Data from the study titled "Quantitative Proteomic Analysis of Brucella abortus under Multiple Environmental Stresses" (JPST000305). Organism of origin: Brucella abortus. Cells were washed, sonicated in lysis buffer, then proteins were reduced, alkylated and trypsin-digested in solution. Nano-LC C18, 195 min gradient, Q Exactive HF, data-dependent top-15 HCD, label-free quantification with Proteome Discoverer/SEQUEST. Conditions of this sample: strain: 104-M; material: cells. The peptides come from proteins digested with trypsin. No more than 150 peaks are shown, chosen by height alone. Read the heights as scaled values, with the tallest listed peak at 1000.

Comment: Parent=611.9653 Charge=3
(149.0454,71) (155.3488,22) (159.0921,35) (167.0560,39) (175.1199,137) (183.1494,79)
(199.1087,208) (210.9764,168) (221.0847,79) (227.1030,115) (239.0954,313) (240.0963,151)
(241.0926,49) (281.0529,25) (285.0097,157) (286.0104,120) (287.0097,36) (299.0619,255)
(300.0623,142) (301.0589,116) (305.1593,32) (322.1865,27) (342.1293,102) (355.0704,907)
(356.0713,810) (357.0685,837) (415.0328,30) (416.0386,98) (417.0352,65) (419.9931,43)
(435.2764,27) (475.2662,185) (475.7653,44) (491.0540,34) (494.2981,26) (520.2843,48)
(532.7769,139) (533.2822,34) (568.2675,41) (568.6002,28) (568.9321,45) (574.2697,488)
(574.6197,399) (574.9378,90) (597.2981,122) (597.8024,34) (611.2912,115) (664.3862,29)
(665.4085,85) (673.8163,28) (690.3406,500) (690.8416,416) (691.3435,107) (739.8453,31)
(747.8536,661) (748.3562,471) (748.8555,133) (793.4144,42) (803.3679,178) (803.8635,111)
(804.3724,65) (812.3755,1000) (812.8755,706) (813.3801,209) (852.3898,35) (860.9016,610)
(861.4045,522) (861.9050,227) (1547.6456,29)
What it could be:
* LPEDWEDREQTLFR, 0.99
PTMs: none
Molecular formula: C81H120N22O27
Theoretical neutral mass: 1832.8693 Da
Mass error: +2.6 ppm
Explained intensity: 59%
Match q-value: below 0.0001
From protein: Arginine--tRNA ligase (argS, Q57DN0)
Fragment ions: 175.1199 [y1], 322.1865 [y2], 435.2764 [y3], 664.3862 [y5], 793.4144 [y6], 475.2662 [y7^2], 532.7769 [y8^2], 597.2981 [y9^2], 690.3406 [y10^2], 747.8536 [y11^2], 812.3755 [y12^2], 860.9016 [y13^2], 574.2697 [y13^3], 305.1593 [y2-17], 803.3679 [y12-18^2], 852.3898 [y13-17^2], 183.1494 [a2], 199.1087 [int. PE-28], 227.1030 [int. PE], 342.1293 [int. PED], 159.0921 [Imm-W], 475.7653 [y7^2 M+1], 533.2822 [y8^2 M+1], 597.8024 [y9^2 M+1], 690.8416 [y10^2 M+1], 691.3435 [y10^2 M+2], 748.3562 [y11^2 M+1], 748.8555 [y11^2 M+2], 803.8635 [y12-18^2 M+1], 804.3724 [y12-18^2 M+2], 812.8755 [y12^2 M+1], 813.3801 [y12^2 M+2], 861.4045 [y13^2 M+1], 861.9050 [y13^2 M+2]